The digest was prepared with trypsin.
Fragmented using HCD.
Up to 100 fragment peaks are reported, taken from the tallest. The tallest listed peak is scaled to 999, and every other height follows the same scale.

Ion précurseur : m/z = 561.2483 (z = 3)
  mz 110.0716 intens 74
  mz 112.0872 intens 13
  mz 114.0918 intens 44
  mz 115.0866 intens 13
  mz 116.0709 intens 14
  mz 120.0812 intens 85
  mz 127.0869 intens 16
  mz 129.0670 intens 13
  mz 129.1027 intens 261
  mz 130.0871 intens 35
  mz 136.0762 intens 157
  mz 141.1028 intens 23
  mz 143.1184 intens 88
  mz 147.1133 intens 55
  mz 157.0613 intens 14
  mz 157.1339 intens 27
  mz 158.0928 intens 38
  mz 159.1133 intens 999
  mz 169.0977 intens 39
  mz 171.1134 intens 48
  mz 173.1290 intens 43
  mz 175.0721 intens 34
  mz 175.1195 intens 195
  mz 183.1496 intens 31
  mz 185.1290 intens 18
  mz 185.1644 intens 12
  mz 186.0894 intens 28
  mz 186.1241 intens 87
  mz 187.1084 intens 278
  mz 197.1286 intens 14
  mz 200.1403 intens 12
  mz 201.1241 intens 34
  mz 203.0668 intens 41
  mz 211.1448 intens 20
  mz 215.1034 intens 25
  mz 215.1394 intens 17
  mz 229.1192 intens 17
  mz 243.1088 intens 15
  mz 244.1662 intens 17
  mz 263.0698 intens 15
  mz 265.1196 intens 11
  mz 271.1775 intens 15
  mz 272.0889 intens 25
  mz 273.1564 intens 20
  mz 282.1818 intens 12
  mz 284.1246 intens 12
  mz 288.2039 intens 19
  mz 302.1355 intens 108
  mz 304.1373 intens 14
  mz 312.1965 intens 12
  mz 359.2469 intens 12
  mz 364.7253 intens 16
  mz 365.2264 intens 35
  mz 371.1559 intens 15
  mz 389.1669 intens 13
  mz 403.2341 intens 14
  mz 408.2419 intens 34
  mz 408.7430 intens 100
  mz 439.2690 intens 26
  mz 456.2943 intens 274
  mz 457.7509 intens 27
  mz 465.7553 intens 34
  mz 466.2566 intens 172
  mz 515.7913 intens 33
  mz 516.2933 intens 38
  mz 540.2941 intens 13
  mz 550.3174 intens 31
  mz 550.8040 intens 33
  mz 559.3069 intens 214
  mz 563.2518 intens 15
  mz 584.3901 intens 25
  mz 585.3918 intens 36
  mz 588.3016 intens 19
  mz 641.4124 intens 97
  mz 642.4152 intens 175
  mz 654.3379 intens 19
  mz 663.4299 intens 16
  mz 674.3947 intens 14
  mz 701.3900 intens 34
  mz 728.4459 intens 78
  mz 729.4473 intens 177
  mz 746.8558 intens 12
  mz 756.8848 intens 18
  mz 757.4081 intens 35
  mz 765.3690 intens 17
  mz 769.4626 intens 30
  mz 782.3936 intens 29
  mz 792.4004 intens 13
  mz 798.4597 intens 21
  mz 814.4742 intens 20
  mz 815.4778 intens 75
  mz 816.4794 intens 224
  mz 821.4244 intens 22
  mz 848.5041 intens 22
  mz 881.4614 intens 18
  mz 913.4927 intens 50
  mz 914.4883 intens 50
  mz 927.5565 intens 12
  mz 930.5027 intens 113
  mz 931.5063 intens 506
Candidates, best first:
#1 M(+15.99)DYM(+15.99)DLVQNHIDR, 90%
Intensity explained: 9% | Backbone bonds with an ion: 7 of 12 | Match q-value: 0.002 | Residues the ladder does not order: M1-D2, Y3-L6, I11-D12
What each peak is: [(175.1195, "y1"), (403.2341, "y3"), (540.2941, "y4"), (654.3379, "y5"), (782.3936, "y6"), (881.4614, "y7"), (263.0698, "b2"), (158.0928, "y1-17"), (765.3690, "y6-17"), (110.0716, "imm. H"), (112.0872, "imm. R-17"), (136.0762, "imm. Y")]